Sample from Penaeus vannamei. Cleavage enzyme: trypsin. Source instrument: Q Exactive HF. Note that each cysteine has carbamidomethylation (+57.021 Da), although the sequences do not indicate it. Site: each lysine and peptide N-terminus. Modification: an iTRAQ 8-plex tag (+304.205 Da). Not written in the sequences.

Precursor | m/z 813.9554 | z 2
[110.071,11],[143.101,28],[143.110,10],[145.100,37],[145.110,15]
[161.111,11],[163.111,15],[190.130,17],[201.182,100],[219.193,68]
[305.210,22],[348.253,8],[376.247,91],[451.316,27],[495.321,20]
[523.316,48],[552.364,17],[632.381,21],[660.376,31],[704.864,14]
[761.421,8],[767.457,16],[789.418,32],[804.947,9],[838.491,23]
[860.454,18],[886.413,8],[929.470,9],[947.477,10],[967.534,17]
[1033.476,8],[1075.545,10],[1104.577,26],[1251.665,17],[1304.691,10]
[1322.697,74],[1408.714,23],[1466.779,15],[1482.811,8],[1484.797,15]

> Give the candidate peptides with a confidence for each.
AFHEASQTK (prob. 0.99)

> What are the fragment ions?
- 451.316: y1 +K
- 552.364: y2 +T
- 767.457: y4 +SQ
- 838.491: y5 +A
- 967.534: y6 +E
- 1251.665: y8 +FH
- 376.247: b1 +A
- 523.316: b2 +F
- 660.376: b3 +H
- 789.418: b4 +E
- 860.454: b5 +A
- 947.477: b6 +S
- 1075.545: b7 +Q
- 929.470: b6-H2O
- 348.253: a1
- 495.321: a2
- 632.381: a3
- 761.421: a4
- 804.947: prec-H2O^2
- 110.071: immonium H
- 305.210: whole tag

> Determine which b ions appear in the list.
b1, b2, b3, b4, b5, b6 and b7.

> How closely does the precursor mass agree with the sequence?
Using the theoretical m/z of 813.9566, one obtains an error of -1.5 ppm.